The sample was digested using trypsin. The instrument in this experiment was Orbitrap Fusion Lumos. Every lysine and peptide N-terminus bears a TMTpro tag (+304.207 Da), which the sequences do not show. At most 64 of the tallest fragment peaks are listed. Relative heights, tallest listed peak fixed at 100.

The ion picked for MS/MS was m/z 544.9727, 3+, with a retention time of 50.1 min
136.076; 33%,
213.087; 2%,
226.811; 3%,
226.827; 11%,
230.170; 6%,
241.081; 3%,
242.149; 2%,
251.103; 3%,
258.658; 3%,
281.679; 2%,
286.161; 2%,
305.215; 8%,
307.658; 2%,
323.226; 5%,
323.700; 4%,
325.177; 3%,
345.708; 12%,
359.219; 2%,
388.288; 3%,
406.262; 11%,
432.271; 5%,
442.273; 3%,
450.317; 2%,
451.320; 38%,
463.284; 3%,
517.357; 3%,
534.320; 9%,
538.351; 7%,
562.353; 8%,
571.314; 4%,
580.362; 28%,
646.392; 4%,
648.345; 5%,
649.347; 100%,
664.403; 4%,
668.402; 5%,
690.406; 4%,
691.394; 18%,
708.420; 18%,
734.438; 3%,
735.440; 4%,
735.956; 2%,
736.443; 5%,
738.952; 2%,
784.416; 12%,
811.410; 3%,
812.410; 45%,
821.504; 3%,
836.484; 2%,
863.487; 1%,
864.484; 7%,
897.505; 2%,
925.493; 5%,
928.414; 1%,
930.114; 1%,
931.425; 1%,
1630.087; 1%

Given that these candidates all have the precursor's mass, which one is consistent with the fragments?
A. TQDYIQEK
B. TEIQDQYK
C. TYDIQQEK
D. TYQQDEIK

A, that is, TQDYIQEK. Match counts for b and y ions: 9 for A, 2 for B, 6 for C and 2 for D.

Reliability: confident, 99%
Fragment ions: 136.076 [immonium Y] | 242.149 [IQ internal] | 281.679 [y2-H2O++] | 305.215 [intact tag] | 345.708 [y3-H2O++] | 406.262 [b1] | 451.320 [y1] | 534.320 [b2] | 562.353 [y2-H2O] | 580.362 [y2] | 649.347 [b3] | 690.406 [y3-H2O] | 691.394 [y3-NH3] | 708.420 [y3] | 784.416 [a4] | 812.410 [b4] | 821.504 [y4] | 925.493 [b5]